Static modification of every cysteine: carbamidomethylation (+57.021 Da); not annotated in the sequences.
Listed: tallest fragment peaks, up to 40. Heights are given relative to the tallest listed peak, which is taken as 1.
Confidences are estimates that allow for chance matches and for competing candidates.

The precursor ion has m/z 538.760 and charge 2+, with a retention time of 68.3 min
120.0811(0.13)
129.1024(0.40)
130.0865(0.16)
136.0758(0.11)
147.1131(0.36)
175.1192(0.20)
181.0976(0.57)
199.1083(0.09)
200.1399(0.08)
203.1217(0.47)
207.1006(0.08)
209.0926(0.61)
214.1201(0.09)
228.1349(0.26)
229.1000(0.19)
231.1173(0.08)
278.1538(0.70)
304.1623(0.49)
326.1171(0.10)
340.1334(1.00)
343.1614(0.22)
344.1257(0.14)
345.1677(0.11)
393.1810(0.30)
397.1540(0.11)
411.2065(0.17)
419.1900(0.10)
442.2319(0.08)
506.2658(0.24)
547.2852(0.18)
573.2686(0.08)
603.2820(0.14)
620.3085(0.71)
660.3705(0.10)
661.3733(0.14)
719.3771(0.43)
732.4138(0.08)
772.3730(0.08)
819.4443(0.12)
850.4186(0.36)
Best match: EPMVNLDMK
Posterior probability: 99%
Modified residues: none; Chemical formula: C45H77N11O15S2; Theoretical neutral mass: 1075.5042 Da; Share of listed intensity explained: 69%; Precursor neutral mass: 1075.505 Da; Stretches of unproven order: E1-P2
Matched peaks: y1-H2O+ at 129.1024 | y1-NH3+ at 130.0865 | y1+ at 147.1131 | a2+ at 199.1083 | internal NL-CO at 200.1399 | internal MV-CO at 203.1217 | b2-H2O+ at 209.0926 | internal VN at 214.1201 | internal NL at 228.1349 | internal PM at 229.1000 | internal MV at 231.1173 | y2+ at 278.1538 | b3-H2O+ at 340.1334 | internal NLD at 343.1614 | y3+ at 393.1810 | internal VNLD at 442.2319 | y4+ at 506.2658 | y5-NH3+ at 603.2820 | y5+ at 620.3085 | y6+ at 719.3771 | y7+ at 850.4186

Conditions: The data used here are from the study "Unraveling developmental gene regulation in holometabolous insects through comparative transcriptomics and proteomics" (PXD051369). Source organism: Bombyx mori. Conditions of this sample: material: whole animal; time: pupa, day 3 post-pupation; stage: pupa. The digest was prepared with trypsin. Acquisition: HCD on Orbitrap Exploris 480.